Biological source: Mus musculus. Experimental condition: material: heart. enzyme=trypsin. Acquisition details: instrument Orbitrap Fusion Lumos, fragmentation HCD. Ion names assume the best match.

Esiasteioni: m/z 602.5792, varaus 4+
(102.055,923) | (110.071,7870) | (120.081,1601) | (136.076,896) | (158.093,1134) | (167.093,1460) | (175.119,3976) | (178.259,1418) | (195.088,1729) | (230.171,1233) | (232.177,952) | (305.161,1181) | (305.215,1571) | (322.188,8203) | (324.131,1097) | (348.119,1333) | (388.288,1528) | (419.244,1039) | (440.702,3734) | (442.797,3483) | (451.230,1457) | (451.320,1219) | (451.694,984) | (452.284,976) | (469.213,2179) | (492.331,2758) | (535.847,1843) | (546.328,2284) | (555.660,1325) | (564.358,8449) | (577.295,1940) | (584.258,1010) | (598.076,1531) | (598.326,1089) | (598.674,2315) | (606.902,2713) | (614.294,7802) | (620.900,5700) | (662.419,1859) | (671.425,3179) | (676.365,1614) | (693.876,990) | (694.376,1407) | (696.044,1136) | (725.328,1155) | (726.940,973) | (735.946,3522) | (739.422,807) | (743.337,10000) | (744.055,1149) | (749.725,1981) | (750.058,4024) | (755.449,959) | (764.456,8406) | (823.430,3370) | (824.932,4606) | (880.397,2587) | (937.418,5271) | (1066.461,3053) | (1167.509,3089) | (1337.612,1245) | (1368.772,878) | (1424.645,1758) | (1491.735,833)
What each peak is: 175.119 (y1 +R); 322.188 (y2 +F); 451.230 (y3 +E); 614.294 (y4 +Y); 743.337 (y5 +E); 880.397 (y6 +H); 440.702 (y6^2); 937.418 (y7 +G); 469.213 (y7^2); 1066.461 (y8 +E); 1167.509 (y9 +T); 584.258 (y9^2); 1337.612 (y11 +GL); 1424.645 (y12 +S); 452.284 (b1 +[TMTpro]-F); 442.797 (b2^2 +K[TMTpro]); 492.331 (b3^2 +V); 535.847 (b4^2 +S); 564.358 (b5^2 +G); 620.900 (b6^2 +L); 671.425 (b7^2 +T); 735.946 (b8^2 +E); 764.456 (b9^2 +G); 555.660 (b10^3 +H); 598.674 (b11^3 +E); 696.044 (b13^3 +YE); 158.093 (y1-NH3); 305.161 (y2-NH3); 725.328 (y5-H2O); 662.419 (b7-H2O^2); 726.940 (b8-H2O^2); 755.449 (b9-H2O^2); 598.076 (precursor-H2O^4); 598.326 (precursor-NH3^4); 167.093 (int. GH-CO); 195.088 (int. GH); 324.131 (int. EGH); 102.055 (immonium E); 110.071 (immonium H); 120.081 (immonium F); 136.076 (immonium Y); 305.215 (intact tag)
Proposed sequence: [TMTpro]-FK[TMTpro]VSGLTEGHEYEFR
ID confidence: 0.99
Chemical formula: C98[13C]14H169N23[15N]4O31; Calculated monoisotopic mass: 2406.2829 Da; Matched intensity: 77%; Bonds covered: 14 of 14; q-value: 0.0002; Source protein: Titin (Ttn, A2ASS6); Protein positions: 23503-23517; Protein's organism: Mus musculus; Measured neutral mass: 2406.288 Da; Residues the ladder does not order: none